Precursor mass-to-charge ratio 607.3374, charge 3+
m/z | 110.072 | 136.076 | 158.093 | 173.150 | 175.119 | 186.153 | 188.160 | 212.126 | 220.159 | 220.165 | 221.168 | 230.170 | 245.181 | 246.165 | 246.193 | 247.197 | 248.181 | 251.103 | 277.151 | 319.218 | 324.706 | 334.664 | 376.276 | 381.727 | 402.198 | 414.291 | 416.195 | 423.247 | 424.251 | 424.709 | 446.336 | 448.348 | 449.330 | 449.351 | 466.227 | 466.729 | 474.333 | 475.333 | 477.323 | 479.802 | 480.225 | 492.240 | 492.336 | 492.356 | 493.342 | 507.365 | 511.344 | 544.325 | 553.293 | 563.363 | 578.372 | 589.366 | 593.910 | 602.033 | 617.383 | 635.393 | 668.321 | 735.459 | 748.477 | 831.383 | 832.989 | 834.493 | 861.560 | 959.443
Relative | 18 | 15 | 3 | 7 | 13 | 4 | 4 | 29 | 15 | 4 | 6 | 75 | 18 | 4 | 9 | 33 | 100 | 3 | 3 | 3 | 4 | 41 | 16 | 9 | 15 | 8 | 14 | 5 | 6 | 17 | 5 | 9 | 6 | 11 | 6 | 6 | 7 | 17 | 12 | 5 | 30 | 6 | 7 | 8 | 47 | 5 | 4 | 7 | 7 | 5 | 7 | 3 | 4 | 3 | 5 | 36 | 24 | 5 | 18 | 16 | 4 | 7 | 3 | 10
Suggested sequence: (tmt)-GHEDYQILGTTK(tmt) (confidence 99%)
Calculated mass: 1818.9882 Da; Bonds covered: 10 of 11; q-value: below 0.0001; Measured neutral mass: 1818.990 Da; Order not shown by the fragments: G1-H2
Assigned peaks: 230.170: tag ion, 334.664: b4^2, 635.393: y4, 480.225: b6^2, 668.321: b4, 748.477: y5, 110.072: imm(H), 376.276: y1, 831.383: b5, 136.076: imm(Y), 416.195: b5^2, 477.323: y2, 959.443: b6, 578.372: y3, 553.293: b3, 424.251: b2, 617.383: y4-18, 277.151: b3^2, 861.560: y6

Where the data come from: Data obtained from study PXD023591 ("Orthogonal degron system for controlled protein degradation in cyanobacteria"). Taxon: Synechococcus elongatus PCC 7942 = FACHB-805. The sample: strain: PCC 7942; method: TMT labelling, nanoLC-MS/MS Q Exactive HF-X, HCD DDA; mixed conditions: uninduced, 2 h induced, 4 h induced degron system (3 replicates each). Digested with trypsin.